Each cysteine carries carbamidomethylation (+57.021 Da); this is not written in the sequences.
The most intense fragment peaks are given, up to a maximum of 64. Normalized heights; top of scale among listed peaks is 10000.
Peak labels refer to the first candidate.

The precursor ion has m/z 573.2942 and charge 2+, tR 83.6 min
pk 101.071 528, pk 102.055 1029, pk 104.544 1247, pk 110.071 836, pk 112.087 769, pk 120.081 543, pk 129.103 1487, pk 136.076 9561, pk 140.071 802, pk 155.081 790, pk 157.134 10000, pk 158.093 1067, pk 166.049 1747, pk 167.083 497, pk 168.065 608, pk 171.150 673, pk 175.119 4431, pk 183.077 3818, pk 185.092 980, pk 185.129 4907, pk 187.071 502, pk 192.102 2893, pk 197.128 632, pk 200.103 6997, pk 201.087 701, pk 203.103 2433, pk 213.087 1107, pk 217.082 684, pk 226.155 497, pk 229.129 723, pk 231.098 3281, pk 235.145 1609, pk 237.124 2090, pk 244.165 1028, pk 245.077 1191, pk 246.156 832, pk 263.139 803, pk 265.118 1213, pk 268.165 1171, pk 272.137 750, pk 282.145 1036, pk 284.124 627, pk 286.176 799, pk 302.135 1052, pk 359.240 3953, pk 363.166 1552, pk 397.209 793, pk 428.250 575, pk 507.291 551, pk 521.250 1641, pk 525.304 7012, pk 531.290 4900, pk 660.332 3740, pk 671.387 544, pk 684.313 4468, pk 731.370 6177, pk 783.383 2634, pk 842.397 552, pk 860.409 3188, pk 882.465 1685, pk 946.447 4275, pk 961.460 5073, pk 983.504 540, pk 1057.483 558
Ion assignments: 175.119 is y1+; 246.156 is y2+; 359.240 is y3+; 531.290 is y5+; 660.332 is y6+; 731.370 is y7+; 860.409 is y8+; 961.460 is y9+; 185.129 is b2+; 286.176 is b3+; 158.093 is y1-NH3+; 229.129 is y2-NH3+; 842.397 is y8-H2O+; 268.165 is b3-H2O+; 397.209 is b4-H2O+; 157.134 is a2+; 284.124 is internal TEA-H2O; 302.135 is internal TEA; 102.055 is E immonium; 112.087 is R-NH3 immonium
Sequence: ALTEAEGDLAR [99%]
Modifications: none; Share of listed intensity explained: 41%; Cleavages seen: 8 of 10; Protein match: Elongation factor Ts (tsf, Q7WJ93); Protein's organism: Bordetella bronchiseptica
Likely co-fragmented peptide: AQYVYTMNR, charge 2, m/z 573.27; its peaks: 200.103 is b2+; 363.166 is b3+; 521.250 is y4+; 684.313 is y5+; 783.383 is y6+; 946.447 is y7+

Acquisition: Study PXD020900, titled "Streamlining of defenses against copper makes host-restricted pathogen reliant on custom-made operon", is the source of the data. In terms of species, the sample is from Bordetella bronchiseptica. The sample: material: cells; medium: Stainer-Scholte medium. Digested with trypsin. Mass spectrometer used: Q Exactive.